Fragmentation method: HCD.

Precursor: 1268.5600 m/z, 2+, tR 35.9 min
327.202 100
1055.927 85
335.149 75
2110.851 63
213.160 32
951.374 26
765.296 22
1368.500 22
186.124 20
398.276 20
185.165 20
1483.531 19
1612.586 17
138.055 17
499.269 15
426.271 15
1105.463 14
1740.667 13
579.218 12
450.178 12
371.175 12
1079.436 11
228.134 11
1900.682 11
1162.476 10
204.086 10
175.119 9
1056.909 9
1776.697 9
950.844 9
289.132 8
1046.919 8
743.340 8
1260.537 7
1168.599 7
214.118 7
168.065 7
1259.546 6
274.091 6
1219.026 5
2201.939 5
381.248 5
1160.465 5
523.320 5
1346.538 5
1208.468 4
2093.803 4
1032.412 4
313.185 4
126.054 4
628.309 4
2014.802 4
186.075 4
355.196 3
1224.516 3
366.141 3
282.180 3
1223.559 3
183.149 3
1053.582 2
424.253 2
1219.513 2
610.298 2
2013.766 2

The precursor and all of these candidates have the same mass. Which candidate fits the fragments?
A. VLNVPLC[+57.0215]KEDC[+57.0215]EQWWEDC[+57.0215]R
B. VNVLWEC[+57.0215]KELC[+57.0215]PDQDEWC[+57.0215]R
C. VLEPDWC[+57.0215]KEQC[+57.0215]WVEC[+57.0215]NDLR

A.

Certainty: 0.99
Peaks accounted for: 175.119 y1, 185.165 a2, 186.124 internal NV-CO, 213.160 b2, 214.118 internal NV, 228.134 internal LN, 289.132 internal C[+57.0215]K, 327.202 b3, 335.149 y2, 371.175 internal PLC[+57.0215], 398.276 a4, 424.253 internal LNVP, 426.271 b4, 450.178 y3, 499.269 internal PLC[+57.0215]K, 523.320 b5, 579.218 y4, 628.309 internal PLC[+57.0215]KE, 743.340 internal PLC[+57.0215]KED, 765.296 y5, 950.844 y13²⁺, 951.374 y6, 1046.919 y15-H2O²⁺, 1053.582 b9, 1055.927 y15²⁺, 1079.436 y7, 1105.463 y16²⁺, 1162.476 y17²⁺, 1168.599 b10, 1208.468 y8, 1219.026 y18²⁺, 1259.546 prec-H2O²⁺, 1368.500 y9, 1483.531 y10, 1612.586 y11, 1740.667 y12, 1900.682 y13, 2013.766 y14, 2093.803 y15-NH3, 2110.851 y15, 2201.939 b17